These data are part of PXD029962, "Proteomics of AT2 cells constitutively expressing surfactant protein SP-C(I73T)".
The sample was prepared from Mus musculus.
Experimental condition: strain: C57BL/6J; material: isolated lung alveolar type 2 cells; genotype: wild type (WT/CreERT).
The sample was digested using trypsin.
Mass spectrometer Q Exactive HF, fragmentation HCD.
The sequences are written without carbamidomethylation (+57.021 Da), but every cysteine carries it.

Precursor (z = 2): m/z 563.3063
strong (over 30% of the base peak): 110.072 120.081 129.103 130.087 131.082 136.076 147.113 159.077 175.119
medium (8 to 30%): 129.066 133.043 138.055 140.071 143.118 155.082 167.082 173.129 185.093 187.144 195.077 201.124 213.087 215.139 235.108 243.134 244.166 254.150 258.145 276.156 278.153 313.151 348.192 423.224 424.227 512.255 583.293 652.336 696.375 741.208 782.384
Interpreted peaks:
129.10,y(1)-H2O
130.09,y(1)-NH3
131.08,a(2)
136.08,imm Y
147.11,y(1)
159.08,b(2)
278.15,y(2)
313.15,b(4)-H2O
348.19,int LAY
512.26,y(4)
583.29,y(5)
696.38,y(6)
Best match: SAATVLAYAMK - 99%
PTMs: none
Theoretical neutral mass: 1124.5900 Da
Mass error: +7.2 ppm
Intensity explained: 43%
Bonds covered: 6 of 10
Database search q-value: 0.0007
Species: Mus musculus
Measured neutral mass: 1124.598 Da
Order not shown by the fragments: S1-A2, A3-V5, Y8-A9